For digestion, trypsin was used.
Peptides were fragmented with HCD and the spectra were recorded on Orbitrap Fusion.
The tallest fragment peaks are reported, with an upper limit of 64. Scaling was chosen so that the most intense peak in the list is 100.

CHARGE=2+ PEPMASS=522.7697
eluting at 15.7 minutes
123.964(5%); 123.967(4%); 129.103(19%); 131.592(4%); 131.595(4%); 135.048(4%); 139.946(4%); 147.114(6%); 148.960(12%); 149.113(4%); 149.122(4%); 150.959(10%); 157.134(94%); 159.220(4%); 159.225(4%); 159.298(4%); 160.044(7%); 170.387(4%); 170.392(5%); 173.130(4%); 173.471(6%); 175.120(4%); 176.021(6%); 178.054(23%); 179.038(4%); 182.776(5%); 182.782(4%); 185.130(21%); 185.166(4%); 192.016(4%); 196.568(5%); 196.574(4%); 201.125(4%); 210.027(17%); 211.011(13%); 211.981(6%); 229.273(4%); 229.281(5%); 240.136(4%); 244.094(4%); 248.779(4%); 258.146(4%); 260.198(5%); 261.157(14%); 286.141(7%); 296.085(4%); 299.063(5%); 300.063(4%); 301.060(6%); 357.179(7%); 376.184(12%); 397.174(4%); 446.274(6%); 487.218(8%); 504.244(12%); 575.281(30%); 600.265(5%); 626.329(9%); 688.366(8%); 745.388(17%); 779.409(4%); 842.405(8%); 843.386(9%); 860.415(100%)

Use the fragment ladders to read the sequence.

From precursor m/z 522.7697 and charge 2+, the neutral mass comes to 1043.525 Da.

y series, read from the C-terminus, beginning at water plus a proton (19.018):
y1 147.114: +128.096 = K
y2 261.157: +114.043 = N
y3 376.184: +115.027 = D
y4 504.244: +128.060 = Q
y5 575.281: +71.037 = A
y6 688.366: +113.085 = L/I
y7 745.388: +57.022 = G
y8 860.415: +115.027 = perhaps D
Step from the last y ion to MH+: 184.12 = perhaps A + L/I (order unknown)

b series, read from the N-terminus, beginning at a proton (1.007):
b2 185.130: +184.123 = perhaps A + L/I (order unknown)
b4 357.179: +172.049 = perhaps D + G (order unknown)

Together the steps give <gap 184.123><gap 115.027>GLAQDNK, with each open stretch written as its mass. Mass does not tell L from I, so L stands for either.

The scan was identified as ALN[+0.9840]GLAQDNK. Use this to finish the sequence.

184.123: AL, 184.121 by calculation
115.027: N[+0.9840], 115.027 by calculation
Its calculated mass is 1043.525 Da, and the precursor gives 1043.525.

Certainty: very strong, 99%
Fragment annotation: 129.103 (y1-H2O); 147.114 (y1); 157.134 (a2); 185.130 (b2); 244.094 (QD internal); 261.157 (y2); 286.141 (LN[+0.9840]G internal); 357.179 (b4); 376.184 (y3); 487.218 (y4-NH3); 504.244 (y4); 575.281 (y5); 688.366 (y6); 745.388 (y7); 842.405 (y8-H2O); 843.386 (y8-NH3); 860.415 (y8)